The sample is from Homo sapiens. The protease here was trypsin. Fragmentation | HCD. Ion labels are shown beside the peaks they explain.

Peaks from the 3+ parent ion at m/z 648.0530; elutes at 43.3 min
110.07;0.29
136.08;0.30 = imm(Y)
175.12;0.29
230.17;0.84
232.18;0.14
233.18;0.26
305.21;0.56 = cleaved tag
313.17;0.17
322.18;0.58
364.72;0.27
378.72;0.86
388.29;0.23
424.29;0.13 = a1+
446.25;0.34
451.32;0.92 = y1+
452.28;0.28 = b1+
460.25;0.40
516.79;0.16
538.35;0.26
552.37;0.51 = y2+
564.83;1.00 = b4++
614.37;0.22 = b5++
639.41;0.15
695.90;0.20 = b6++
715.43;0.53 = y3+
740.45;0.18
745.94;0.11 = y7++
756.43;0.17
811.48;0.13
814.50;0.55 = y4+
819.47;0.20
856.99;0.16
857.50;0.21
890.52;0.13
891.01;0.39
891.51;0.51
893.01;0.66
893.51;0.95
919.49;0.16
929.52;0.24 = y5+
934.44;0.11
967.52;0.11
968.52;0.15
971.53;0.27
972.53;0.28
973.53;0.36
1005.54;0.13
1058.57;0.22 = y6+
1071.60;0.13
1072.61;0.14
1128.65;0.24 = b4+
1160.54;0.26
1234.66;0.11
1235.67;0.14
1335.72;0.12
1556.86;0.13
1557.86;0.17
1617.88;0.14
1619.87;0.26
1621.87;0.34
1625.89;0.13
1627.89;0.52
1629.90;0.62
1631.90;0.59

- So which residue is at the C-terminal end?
  Lysine (K)

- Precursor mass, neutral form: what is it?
  Mass (neutral) 1941.137 Da, computed as (m/z − 1.00728) × 3.

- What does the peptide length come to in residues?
  Residues: 8.

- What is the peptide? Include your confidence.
  [TMTpro]-FK[TMTpro]EDVYTK[TMTpro] - high